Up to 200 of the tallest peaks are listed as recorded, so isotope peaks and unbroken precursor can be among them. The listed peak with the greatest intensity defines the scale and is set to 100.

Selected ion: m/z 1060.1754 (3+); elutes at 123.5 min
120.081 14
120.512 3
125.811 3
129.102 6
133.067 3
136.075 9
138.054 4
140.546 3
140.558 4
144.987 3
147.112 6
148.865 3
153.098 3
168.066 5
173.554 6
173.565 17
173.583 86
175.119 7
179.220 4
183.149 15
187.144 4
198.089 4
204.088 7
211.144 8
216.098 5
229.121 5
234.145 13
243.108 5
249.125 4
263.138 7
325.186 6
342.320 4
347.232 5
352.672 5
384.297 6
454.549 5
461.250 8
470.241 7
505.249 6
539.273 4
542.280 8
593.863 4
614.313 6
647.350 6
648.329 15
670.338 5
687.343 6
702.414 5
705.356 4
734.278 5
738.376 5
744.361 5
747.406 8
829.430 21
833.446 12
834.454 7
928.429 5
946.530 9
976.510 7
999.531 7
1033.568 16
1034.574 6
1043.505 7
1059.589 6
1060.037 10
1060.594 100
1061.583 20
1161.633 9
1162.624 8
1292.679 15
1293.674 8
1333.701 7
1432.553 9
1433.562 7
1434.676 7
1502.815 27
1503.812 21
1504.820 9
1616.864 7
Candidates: {"AMEGLGMDEGDGEASILPIMQSIMQNLLSK": "90%"}
Calculated monoisotopic mass: 3177.5066 Da
Intensity explained: 26%
Bonds covered: 10 of 29
Source protein: Peroxisomal biogenesis factor 19 (Pex19, Q8VCI5)
Position in protein: 156-185
Taxon: Mus musculus
Residues the ladder does not order: A1-L17, P18-I19, Q25-L27
Peak assignments:
  147.112 y1
  234.145 y2
  347.232 y3
  702.414 y6
  833.446 y7
  946.530 y8
  1033.568 y9
  1161.633 y10
  1292.679 y11
  1502.815 y13
  129.102 y1-H2O
  999.531 y18-H2O²⁺
  1432.553 b15-H2O
  470.241 internal PIMQ
  834.454 y7 iso1
  1034.574 y9 iso1
  1293.674 y11 iso1
  1433.562 b15-H2O iso1
  1503.812 y13 iso1
  1504.820 y13 iso2

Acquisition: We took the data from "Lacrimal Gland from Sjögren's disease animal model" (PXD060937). The sample was taken from Mus musculus. Conditions of this sample: material: lacrimal gland; strain: BALB/c; health: healthy control; time: 38 weeks of age; extract: urea lysate, S-Trap tryptic digest. The proteins underwent trypsin digestion. Recorded with HCD fragmentation (instrument: Orbitrap Fusion ETD).